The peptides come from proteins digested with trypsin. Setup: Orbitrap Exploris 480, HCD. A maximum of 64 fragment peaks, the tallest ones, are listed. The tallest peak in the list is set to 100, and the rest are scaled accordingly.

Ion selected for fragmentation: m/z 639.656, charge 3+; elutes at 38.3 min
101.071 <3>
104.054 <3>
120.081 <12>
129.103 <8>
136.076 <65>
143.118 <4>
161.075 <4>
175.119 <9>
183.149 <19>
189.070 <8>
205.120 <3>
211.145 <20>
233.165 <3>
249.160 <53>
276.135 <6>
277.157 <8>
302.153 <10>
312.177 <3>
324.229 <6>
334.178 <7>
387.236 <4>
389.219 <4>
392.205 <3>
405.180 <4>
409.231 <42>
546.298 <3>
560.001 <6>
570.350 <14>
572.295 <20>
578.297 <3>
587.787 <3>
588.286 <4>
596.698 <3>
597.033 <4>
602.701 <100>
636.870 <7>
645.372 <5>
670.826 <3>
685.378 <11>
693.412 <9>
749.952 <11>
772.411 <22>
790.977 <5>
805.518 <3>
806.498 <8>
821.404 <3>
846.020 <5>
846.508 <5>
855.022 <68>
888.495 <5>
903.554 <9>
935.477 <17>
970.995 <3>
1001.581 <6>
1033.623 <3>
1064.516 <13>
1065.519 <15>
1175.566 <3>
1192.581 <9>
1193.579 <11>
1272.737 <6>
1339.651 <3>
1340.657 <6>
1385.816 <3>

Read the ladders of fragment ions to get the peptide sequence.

Precursor m/z = 639.656, charge = 3+, neutral mass = 1915.946 Da.

y-ion ladder, read starting at the C-terminus, from H2O plus a proton (19.018):
y1 175.119: +156.101 = R
y2 312.177: +137.058 = H
y3 409.231: +97.054 = P
y4 572.295: +163.064 = Y
y5 685.378: +113.083 = L/I
y6 772.411: +87.033 = S
y7 935.477: +163.066 = Y
y8 1064.516: +129.039 = E
y9 1192.581: +128.065 = Q
y10 1339.651: +147.070 = F
MH+ minus the last y ion: 577.30 = an unresolved gap

From a start of one proton (1.007), the b ions read from the N-terminal end:
b2 277.157: +276.150 = a gap, perhaps L/I + Y
b3 334.178: +57.021 = G
b5 578.297: +244.119 = a gap, perhaps F + P, or L/I + M

Putting the steps together: <276.150>G<244.119>FQEYSLYPHR. This is not a full sequence. Mass does not tell L from I, so L stands for either.

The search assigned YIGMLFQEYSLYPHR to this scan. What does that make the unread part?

276.150 = YI (calculated 276.147)
244.119 = ML (calculated 244.125)
The peptide's calculated mass is 1915.929 Da.

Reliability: almost certain, 99%
Fragment matches: 101.071 is imm. Q, 104.054 is imm. M, 120.081 is imm. F, 136.076 is imm. Y, 161.075 is int GM-CO, 175.119 is y1, 189.070 is int GM, 205.120 is y3²⁺, 249.160 is a2, 276.135 is int FQ, 277.157 is b2, 302.153 is int IGM, 312.177 is y2, 334.178 is b3, 389.219 is int LFQ, 392.205 is y3-NH3, 405.180 is int FQE, 409.231 is y3, 572.295 is y4, 578.297 is b5, 587.787 is y9-H2O²⁺, 588.286 is y9-NH3²⁺, 685.378 is y5, 772.411 is y6, 935.477 is y7, 1064.516 is y8, 1065.519 is y8 iso1, 1192.581 is y9, 1193.579 is y9 iso1, 1339.651 is y10
Likely co-fragmented peptide: IPPLILGTILDKVNERK, charge 3, m/z 640.40; its peaks: 211.145 is b2, 546.298 is y4, 645.372 is y5, 805.518 is b8, 888.495 is y7, 1001.581 is y8, 1272.737 is y11, 1385.816 is y12